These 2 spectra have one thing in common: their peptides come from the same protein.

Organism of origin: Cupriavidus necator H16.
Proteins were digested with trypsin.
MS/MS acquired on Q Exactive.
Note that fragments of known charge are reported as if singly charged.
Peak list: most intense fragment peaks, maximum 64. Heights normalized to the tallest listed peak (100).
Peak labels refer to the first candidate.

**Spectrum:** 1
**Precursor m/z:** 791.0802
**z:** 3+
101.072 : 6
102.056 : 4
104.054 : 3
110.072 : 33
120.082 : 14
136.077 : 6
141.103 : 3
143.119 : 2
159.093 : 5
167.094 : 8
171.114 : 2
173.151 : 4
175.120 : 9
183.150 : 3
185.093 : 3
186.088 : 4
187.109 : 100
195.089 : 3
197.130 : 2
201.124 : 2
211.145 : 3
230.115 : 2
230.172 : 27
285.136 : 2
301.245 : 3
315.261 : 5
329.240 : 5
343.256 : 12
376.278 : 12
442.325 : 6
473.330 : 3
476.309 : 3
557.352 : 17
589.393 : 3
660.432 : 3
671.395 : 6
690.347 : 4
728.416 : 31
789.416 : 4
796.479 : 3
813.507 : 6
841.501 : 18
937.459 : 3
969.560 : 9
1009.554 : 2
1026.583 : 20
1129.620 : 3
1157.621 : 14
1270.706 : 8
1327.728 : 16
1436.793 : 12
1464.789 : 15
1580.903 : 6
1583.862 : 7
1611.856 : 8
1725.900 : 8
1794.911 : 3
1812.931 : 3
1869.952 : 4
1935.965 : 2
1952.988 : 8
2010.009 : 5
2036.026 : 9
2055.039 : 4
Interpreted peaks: 187.109 -> y2, 343.256 -> b1, 442.325 -> b2, 557.352 -> b3, 671.395 -> b4, 728.416 -> b5, 841.501 -> b6, 969.560 -> b7, 1026.583 -> b8, 1157.621 -> b9, 1270.706 -> b10, 1327.728 -> b11, 1464.789 -> b12, 1611.856 -> b13, 1725.900 -> b14, 1812.931 -> b15, 1869.952 -> b16, 1009.554 -> b8-NH3, 1794.911 -> b15-H2O, 1952.988 -> b17-H2O, 2055.039 -> b18-NH3, 315.261 -> a1, 813.507 -> a6, 1129.620 -> a9, 1436.793 -> a12, 1583.862 -> a13, 143.119 -> internal GI-CO, 167.094 -> internal GH-CO, 171.114 -> internal GI, 183.150 -> internal IP-CO, 186.088 -> internal QG, 195.089 -> internal GH, 211.145 -> internal IP, 285.136 -> internal HF, 101.072 -> imm. Q, 104.054 -> imm. M, 110.072 -> imm. H, 120.082 -> imm. F, 230.172 -> cleaved tag
What it could be:
1. [+229.1629]-LVDNGIQGMLGHFNSGTTIPA: 0.99

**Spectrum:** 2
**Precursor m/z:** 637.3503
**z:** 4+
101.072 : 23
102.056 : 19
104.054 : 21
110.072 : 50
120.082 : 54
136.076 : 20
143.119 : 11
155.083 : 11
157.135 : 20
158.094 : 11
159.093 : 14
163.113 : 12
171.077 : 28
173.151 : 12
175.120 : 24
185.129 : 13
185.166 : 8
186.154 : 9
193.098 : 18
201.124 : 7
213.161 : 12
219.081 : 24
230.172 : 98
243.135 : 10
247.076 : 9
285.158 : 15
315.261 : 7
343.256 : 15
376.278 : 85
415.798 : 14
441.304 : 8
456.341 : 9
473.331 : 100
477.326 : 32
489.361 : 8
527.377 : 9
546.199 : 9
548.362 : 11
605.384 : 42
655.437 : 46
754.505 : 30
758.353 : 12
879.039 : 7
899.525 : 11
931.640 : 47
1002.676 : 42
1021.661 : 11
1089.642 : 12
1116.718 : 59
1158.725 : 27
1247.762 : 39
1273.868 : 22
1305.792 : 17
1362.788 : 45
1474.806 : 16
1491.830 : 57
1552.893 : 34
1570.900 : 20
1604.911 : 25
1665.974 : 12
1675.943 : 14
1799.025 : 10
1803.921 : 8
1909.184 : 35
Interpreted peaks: 376.278 -> y1, 473.331 -> y2, 415.798 -> y3++, 931.640 -> y4, 1002.676 -> y5, 1116.718 -> y6, 1247.762 -> y7, 1362.788 -> y8, 1491.830 -> y9, 1604.911 -> y10, 1675.943 -> y11, 247.076 -> b2, 546.199 -> b5, 758.353 -> b7, 1474.806 -> y9-NH3, 219.081 -> a2, 285.158 -> internal NGI, 101.072 -> imm. Q, 102.056 -> imm. E, 104.054 -> imm. M, 230.172 -> cleaved tag
What it could be:
1. DMQNGIVLAIEDMNATK[+229.1629]PK[+229.1629]: 0.99

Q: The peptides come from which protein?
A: ABC-type transporter, periplasmic component: HAAT family (H16_A3630, Q0K5N4).

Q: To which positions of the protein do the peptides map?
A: DMQNGIVLAIEDMNATKPK (50-68), LVDNGIQGMLGHFNSGTTIPA (97-117).

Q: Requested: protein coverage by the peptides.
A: Covered residues: 40/383 (10%).